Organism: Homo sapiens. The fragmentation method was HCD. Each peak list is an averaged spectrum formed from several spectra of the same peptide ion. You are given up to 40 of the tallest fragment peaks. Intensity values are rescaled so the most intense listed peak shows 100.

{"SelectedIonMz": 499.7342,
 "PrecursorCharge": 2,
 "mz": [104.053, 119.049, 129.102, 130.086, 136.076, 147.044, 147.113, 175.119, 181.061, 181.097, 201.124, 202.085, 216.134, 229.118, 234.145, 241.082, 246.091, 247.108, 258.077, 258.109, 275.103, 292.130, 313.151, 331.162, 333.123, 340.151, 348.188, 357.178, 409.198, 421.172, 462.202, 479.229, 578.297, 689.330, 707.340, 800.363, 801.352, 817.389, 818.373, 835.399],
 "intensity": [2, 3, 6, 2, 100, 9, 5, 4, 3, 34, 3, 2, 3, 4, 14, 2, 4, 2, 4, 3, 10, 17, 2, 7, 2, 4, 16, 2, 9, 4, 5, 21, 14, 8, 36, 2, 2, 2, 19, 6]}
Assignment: YQEVMNSK (99%)
PTMs: none
What each peak is: immonium M (104.05), y1-H2O (129.10), y1-NH3 (130.09), immonium Y (136.08), y1 (147.11), internal-EV-CO (201.12), internal-NS (202.09), y2-H2O (216.13), internal-EV (229.12), y2 (234.15), internal-MN (246.09), internal-QE (258.11), b2-NH3 (275.10), b2 (292.13), y3-NH3 (331.16), internal-MNS (333.12), y3 (348.19), internal-QEV (357.18), y7-H2O++ (409.20), b3 (421.17), y4-NH3 (462.20), y4 (479.23), y5 (578.30), y6-H2O (689.33), y6 (707.34), y7-H2O (817.39), y7-NH3 (818.37), y7 (835.40)